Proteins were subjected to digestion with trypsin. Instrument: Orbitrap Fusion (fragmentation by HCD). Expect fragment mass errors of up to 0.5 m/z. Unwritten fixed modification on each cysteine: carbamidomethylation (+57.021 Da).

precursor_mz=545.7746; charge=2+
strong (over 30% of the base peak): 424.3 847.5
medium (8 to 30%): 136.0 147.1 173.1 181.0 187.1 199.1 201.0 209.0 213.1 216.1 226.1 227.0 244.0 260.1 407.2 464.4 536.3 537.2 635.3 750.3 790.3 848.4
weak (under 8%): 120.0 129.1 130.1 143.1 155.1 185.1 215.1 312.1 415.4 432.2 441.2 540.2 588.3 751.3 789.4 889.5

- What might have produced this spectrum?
  ENPDVEFLK
Estimated confidence: 99%

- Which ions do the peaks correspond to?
  imm F 120.0 | y1-H2O 129.1 | y1-NH3 130.1 | y1 147.1 | a2 216.1 | b2-H2O 226.1 | b2 244.0 | y2 260.1 | y3 407.2 | y7-H2O²⁺ 415.4 | y7²⁺ 424.3 | y4 536.3 | y5 635.3 | y6 750.3 | y6+i 751.3 | y7 847.5 | y7+i 848.4

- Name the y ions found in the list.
  y1, y2, y3, y4, y5, y6 and y7.

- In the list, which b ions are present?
  b2.